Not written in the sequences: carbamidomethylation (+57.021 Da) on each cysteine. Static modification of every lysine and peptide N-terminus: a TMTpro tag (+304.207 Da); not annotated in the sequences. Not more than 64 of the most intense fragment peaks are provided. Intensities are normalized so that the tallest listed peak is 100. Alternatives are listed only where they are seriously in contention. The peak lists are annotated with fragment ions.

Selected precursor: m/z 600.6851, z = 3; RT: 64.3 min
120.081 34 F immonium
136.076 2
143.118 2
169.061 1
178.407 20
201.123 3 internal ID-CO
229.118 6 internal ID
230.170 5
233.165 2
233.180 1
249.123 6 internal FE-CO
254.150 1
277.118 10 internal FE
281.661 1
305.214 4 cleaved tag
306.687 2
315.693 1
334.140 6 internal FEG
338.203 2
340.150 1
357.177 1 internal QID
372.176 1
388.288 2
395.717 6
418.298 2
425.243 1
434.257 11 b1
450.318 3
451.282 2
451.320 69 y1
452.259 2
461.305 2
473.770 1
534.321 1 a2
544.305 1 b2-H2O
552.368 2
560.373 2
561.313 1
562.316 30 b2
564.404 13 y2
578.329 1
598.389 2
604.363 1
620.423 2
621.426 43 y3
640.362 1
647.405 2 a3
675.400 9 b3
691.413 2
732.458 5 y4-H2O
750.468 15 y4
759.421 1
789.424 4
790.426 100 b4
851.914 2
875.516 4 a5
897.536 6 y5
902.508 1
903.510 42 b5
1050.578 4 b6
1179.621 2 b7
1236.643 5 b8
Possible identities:
#1 EQIDIFEGIK	99%
Molecular formula: C70[13C]14H136N14[15N]4O24
Calculated mass: 1799.0326 Da
Bond coverage: 9 of 9
Protein match: Succinate--CoA ligase [GDP-forming] subunit beta, mitochondrial (SUCLG2, Q96I99)
Protein positions: 191-200
Measured neutral mass: 1799.033 Da

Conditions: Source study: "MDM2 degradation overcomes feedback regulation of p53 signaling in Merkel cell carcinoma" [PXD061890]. Organism(s): Homo sapiens. Digestion of the proteins employed trypsin. Fragmentation by HCD; spectra measured on Orbitrap Fusion Lumos.